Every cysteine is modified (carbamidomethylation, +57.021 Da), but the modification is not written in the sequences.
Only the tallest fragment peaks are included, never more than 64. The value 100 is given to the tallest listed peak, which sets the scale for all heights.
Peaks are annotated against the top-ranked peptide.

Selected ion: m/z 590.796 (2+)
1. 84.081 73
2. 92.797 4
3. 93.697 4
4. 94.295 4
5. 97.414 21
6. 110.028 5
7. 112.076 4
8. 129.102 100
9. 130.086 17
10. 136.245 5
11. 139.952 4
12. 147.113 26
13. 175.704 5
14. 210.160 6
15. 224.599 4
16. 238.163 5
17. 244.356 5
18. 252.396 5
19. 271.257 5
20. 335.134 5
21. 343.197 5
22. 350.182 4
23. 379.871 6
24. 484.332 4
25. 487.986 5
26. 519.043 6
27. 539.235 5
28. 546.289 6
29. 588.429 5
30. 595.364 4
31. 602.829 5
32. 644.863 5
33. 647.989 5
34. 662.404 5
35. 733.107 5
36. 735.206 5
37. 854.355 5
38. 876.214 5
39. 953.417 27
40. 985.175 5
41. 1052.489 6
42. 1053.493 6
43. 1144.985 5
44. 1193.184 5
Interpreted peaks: 84.08 = imm K-NH3, 129.10 = y1-H2O, 130.09 = y1-NH3, 147.11 = y1, 210.16 = b2-H2O, 335.13 = internal-YGN, 343.20 = b3, 546.29 = y5, 953.42 = y8, 1052.49 = y9, 1053.49 = y9 iso1
Top candidate: KVDEYGNVEK [90%]
Mods: none
Elemental formula: C51H81N13O19
Monoisotopic mass: 1179.5772 Da
Matched intensity: 61%
Bond coverage: 5 of 9
Precursor neutral mass: 1179.577 Da

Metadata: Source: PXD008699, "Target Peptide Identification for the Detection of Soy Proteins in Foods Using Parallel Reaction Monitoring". The sample comes from Glycine max. Sample details: material: seed (soy ingredient); extract: Tris-HCl urea DTT PVPP buffer, tryptic digest. Digestion protease: trypsin. Tandem mass spectra were obtained on Q Exactive by means of HCD fragmentation.